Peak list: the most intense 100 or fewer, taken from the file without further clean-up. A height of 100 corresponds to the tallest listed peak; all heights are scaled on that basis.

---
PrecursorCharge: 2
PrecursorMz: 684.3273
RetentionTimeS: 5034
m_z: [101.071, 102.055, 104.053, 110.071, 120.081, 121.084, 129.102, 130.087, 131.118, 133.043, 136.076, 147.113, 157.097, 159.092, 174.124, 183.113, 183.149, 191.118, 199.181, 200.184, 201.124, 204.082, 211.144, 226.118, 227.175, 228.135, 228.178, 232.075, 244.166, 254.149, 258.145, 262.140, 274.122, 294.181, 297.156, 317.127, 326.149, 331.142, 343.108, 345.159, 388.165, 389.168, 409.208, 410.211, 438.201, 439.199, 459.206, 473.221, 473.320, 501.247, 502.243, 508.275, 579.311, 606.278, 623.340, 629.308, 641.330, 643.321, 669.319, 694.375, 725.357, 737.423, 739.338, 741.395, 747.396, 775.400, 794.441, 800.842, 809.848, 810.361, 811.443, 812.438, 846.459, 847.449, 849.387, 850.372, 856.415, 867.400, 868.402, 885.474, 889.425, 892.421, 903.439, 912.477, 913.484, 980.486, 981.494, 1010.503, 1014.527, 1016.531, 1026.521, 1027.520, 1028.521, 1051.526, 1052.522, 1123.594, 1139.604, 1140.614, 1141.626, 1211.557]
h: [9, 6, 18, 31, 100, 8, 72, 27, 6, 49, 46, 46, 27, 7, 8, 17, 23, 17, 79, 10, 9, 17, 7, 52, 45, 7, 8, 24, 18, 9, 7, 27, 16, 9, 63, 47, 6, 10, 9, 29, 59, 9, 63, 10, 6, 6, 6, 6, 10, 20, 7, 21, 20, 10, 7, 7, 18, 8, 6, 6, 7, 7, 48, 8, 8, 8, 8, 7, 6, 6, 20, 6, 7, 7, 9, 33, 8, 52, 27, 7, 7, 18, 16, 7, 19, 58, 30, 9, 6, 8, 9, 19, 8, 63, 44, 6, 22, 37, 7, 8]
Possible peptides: {"(+43.01)-LC(+57.02)ALQC(+57.02)AVFDK": "almost certain, 99%"}
Mods: carbamylation on the N-terminus, carbamidomethylation on C2 and carbamidomethylation on C6
Calculated monoisotopic mass: 1366.6373 Da
Bond coverage: 10 of 10
From protein: Activating transcription factor 7-interacting protein 1 (ATF7IP, Q6VMQ6)
Position in protein: 607-617
Stretches of unproven order: none
Interpreted peaks:
y1	147.113
y2	262.140
y3	409.208
y4	508.275
y5	579.311
y6	739.338
y7	867.400
y8	980.486
y9	1051.526
y10	1211.557
y10²⁺	606.278
b1	157.097
b2	317.127
b3	388.165
b4	501.247
b5	629.308
y1-NH3	130.087
y7-H2O	849.387
y7-NH3	850.372
a1	129.102
internal C(+57.02)A-CO	204.082
internal C(+57.02)A	232.075
internal C(+57.02)AV	331.142
internal C(+57.02)AL	345.159
Q immonium	101.071
F immonium	120.081
C(cam) immonium	133.043
F immonium isotope	121.084
b3 isotope	389.168
y3 isotope	410.211
y7 isotope	868.402
y8 isotope	981.494
y9 isotope	1052.522

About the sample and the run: The biological material was derived from Homo sapiens. Digestion of the proteins employed trypsin. Fragmentation was done with HCD.